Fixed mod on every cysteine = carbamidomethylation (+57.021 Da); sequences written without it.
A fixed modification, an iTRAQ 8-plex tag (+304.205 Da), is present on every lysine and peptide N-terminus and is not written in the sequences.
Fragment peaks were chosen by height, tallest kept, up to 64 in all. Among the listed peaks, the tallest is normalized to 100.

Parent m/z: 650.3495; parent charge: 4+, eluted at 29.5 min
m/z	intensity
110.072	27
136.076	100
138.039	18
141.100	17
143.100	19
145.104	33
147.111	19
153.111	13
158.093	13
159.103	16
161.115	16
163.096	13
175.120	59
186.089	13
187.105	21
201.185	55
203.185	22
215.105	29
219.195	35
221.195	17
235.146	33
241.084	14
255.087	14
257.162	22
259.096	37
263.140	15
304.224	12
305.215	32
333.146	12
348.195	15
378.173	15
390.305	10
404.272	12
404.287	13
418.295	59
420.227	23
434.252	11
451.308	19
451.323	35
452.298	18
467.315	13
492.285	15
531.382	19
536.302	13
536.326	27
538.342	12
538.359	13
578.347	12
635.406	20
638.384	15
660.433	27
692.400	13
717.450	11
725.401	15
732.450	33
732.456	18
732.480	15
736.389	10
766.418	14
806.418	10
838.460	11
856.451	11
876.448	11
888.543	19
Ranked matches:
* LLEGQEEEDAYALTPPSK | 0.90
Mods: only the fixed ones
Formula: C101[13C]14H184N26[15N]2O39
Monoisotopic mass: 2597.3686 Da
Mass error: +0.1 ppm
Share of listed intensity explained: 27%
Bond coverage: 8 of 17
Measured neutral mass: 2597.369 Da
Order taken from the database: Q5-T14
Explained peaks:
imm. Y: 136.076
b(1): 418.295
y(1): 451.323
whole tag: 305.215
b(3): 660.433
y(3): 635.406
b(2): 531.382
y(4): 732.456
internal-YAL: 348.195
y(2): 538.359
b(4): 717.450
a(1): 390.305

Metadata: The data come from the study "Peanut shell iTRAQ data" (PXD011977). The sample analysed here came from Arachis hypogaea. The sample: run type: fraction series; material: shell; extract: high-pH reversed-phase peptide fraction; itraq channels: mixed treatment conditions. Digestion was done with trypsin. Tandem mass spectra were obtained on TripleTOF 5600.